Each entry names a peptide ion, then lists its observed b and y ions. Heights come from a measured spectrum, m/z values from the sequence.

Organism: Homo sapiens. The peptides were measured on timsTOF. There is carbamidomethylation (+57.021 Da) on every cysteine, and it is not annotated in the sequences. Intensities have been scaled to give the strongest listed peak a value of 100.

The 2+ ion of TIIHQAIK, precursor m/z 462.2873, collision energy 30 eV
328.2231 48 b3
331.2340 66 y3
459.2926 100 y4
465.2820 22 b4
593.3406 51 b5
596.3515 42 y5
664.3777 46 b6
709.4355 82 y6
822.5196 45 y7

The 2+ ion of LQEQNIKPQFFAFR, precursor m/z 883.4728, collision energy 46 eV
371.1925 38 b3
499.2511 34 b4
540.2929 63 y4
613.2940 44 b5
687.3613 69 y5
726.3781 37 b6
815.4199 26 y6
854.4730 55 b7
912.4727 100 y7
1040.5676 17 y8
1153.6517 26 y9

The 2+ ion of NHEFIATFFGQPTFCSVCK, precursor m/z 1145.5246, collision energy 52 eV
307.1435 39 y2
406.2119 100 y3
528.2201 47 b4
712.3413 52 b6
813.3890 69 b7
998.4434 47 y8
1292.6058 69 b11

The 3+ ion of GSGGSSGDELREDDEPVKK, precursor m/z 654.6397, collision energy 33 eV
259.1037 31 b4
275.2078 20 y2
346.1357 20 b5
433.1678 23 b6
471.3289 27 y4
558.2882 30 y9++
600.3715 34 y5
679.3515 54 y11++
715.3985 44 y6
736.8650 26 y12++
765.3757 77 y13++
808.8917 35 y14++
830.4254 36 y7
852.4078 45 y15++
880.9185 67 y16++
909.4292 100 y17++

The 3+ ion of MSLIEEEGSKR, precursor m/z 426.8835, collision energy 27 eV
474.2433 100 y8++
574.2905 56 b5
576.3100 45 y5
705.3526 65 y6
834.3952 73 y7
947.4792 38 y8

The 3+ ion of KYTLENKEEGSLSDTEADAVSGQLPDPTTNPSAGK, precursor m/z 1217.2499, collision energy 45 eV
459.2562 66 y5
635.3399 54 b5
872.4472 50 y9
987.4742 57 y10
1041.4791 44 b19++
1084.5270 10 y11
1091.0133 100 b20++
1229.5826 78 y25++
1283.6113 70 b24++
1596.2468 63 b30++

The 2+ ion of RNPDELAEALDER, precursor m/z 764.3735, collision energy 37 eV
304.1616 95 y2
483.2310 100 b4
603.3097 56 y5
796.3948 54 b7
916.4734 48 y8
925.4374 62 b8
1045.5160 61 y9
1224.5854 57 b11

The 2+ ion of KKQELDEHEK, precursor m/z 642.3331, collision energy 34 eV
276.1554 96 y2
413.2143 95 y3
542.2569 95 y4
627.3824 92 b5
657.2839 73 y5
742.4094 100 b6
770.3679 81 y6
871.4520 59 b7
899.4105 59 y7
1008.5109 73 b8
1027.4691 31 y8
1137.5535 50 b9
1155.5641 56 y9

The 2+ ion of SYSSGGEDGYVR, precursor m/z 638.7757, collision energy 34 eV
251.1026 27 b2
274.1874 16 y2
338.1347 29 b3
425.1667 12 b4
437.2507 14 y3
482.1881 13 b5
494.2722 68 y4
539.2096 5 b6
609.2991 34 y5
738.3417 17 y6
783.2792 19 b8
795.3632 67 y7
840.3006 15 b9
852.3846 82 y8
939.4166 65 y9
1026.4487 100 y10
1189.5120 12 y11

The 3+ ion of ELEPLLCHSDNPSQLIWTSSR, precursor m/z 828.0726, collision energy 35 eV
243.1339 35 b2
318.6586 51 y5++
349.1830 46 y3
372.1765 38 b3
375.2007 52 y6++
431.7427 61 y7++
450.2307 65 y4
495.7720 27 y8++
582.3134 33 b5
587.8144 41 y10++
636.3100 100 y5
644.8359 87 y11++
654.7981 32 b11++
703.3245 35 b12++
746.8405 40 b13++
749.3940 96 y6
810.8698 42 b14++
855.4280 34 b7
862.4781 53 y7
867.4118 38 b15++
894.4101 47 y15++
923.9538 70 b16++
950.9521 33 y16++
990.5367 61 y8
992.4870 29 b8
1007.4942 43 y17++
1056.0205 64 y18++
1077.5687 66 y9
1120.5419 47 y19++
1174.6215 12 y10
1194.5459 23 b10
1308.5889 29 b11

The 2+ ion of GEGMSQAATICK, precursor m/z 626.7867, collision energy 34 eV
244.0928 100 b3
307.1435 83 y2
375.1333 7 b4
420.2275 18 y3
462.1653 16 b5
521.2752 74 y4
592.3123 49 y5
661.2610 40 b7
663.3494 75 y6
791.4080 32 y7
878.4400 80 y8
1009.4805 56 y9
1066.5020 25 y10